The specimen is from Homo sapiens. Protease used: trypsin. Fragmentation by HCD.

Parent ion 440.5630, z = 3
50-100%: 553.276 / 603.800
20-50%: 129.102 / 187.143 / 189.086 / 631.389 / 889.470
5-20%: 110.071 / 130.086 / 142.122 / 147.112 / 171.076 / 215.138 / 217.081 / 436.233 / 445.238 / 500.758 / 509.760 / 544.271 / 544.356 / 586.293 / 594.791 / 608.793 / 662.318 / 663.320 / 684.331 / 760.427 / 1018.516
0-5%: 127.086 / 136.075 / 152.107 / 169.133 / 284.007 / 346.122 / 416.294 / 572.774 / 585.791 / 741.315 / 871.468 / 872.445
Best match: LTSEEESQRLK (secure)
Modifications: none
Formula: C54H94N16O22
Calculated monoisotopic mass: 1318.6729 Da
Share of listed intensity explained: 82%
Assignments:
y1-H2O	129.102
y1-NH3	130.086
y1	147.112
int. TS-H2O	171.076
a2	187.143
int. TS	189.086
b2	215.138
int. SE	217.081
int. SEE	346.122
y3	416.294
y7-H2O++	436.233
y7++	445.238
y8-H2O++	500.758
y8++	509.760
y9-H2O++	544.271
y4	544.356
y9++	553.276
y10-H2O++	594.791
y10++	603.800
y5	631.389
y6	760.427
y7-H2O	871.468
y7-NH3	872.445
y7	889.470
y8	1018.516